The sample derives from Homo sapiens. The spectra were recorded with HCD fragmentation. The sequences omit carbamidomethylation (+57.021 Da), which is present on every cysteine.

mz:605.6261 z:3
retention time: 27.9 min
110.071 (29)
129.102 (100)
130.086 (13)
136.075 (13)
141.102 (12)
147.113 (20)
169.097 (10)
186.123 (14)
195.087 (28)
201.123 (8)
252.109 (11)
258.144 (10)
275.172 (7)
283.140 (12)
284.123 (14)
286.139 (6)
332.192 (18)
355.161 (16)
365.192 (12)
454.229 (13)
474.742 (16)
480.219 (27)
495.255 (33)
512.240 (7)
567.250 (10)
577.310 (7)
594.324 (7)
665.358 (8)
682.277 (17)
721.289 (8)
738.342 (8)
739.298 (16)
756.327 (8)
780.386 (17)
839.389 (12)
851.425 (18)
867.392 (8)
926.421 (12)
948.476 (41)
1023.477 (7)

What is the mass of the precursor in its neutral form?
The expression (m/z − 1.00728) × 3 evaluates to 1813.856 Da.

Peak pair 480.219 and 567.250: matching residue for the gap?
Observed 87.031, residue mass 87.032, matched to serine (S).

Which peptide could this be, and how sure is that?
HGGLDSN[Deamidated]GKPADAVYGQK
How sure: firm

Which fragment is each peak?
129.102 → y1-H2O
948.476 → y9
495.255 → y4
110.071 → Imm-H
195.087 → b2
480.219 → b5
147.113 → y1
851.425 → y8
332.192 → y3
682.277 → b7
780.386 → y7
474.742 → y9(2+)
355.161 → internal PADA
739.298 → b8
186.123 → internal GK
284.123 → internal PAD
136.075 → Imm-Y
454.229 → internal PADAV
130.086 → y1-NH3
141.102 → internal PA-CO
365.192 → b4
252.109 → b3
258.144 → y2-NH3
567.250 → b6
169.097 → internal PA
867.392 → b9
721.289 → b8-H2O
665.358 → y6
594.324 → y5
275.172 → y2
286.139 → internal GLD

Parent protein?
Ras GTPase-activating protein-binding protein 1 (G3BP1, Q13283), residues 42 to 59.

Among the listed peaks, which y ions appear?
y1, y2, y3, y4, y5, y6, y7, y8 and y9.

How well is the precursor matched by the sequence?
The calculated value is m/z 605.6271, and the resulting error is -1.7 ppm.

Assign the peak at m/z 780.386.
The signal at m/z 780.386 is annotated y7: the last 7 residues (DAVYGQK), charge 1+.